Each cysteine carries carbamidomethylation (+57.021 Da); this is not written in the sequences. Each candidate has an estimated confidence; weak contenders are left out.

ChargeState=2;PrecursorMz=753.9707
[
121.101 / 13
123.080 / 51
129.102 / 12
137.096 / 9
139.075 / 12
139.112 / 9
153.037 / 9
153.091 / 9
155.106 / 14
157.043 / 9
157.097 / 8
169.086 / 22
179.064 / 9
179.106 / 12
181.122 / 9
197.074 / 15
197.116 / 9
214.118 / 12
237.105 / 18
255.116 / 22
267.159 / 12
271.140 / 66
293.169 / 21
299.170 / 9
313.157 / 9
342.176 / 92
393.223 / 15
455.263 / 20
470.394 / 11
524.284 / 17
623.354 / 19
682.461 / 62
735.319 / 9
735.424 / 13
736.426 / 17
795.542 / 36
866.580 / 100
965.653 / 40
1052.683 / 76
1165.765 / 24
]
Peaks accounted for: 682.461 y6, 795.542 y7, 866.580 y8, 965.653 y9, 1052.683 y10, 1165.765 y11, 157.097 b1, 214.118 b2, 271.140 b3, 342.176 b4, 455.263 b5, 524.284 b6-H2O, 623.354 b7-H2O, 129.102 a1, 299.170 internal GGAL
Sequence: [+43.0058]-IGGALSVALPALLLR (prob. 99%)
Precursor error: -1.7 ppm; Share of listed intensity explained: 62%; Protein's organism: Homo sapiens; Observed mass: 1505.927 Da

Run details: Organism: Homo sapiens. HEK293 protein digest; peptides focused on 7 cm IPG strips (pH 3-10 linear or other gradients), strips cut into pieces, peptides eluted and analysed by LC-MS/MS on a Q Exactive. Conditions of this sample: run type: fraction series; strain: HEK293; material: cells; fraction: 09. The proteins had been digested by trypsin. Which fragmentation method? HCD.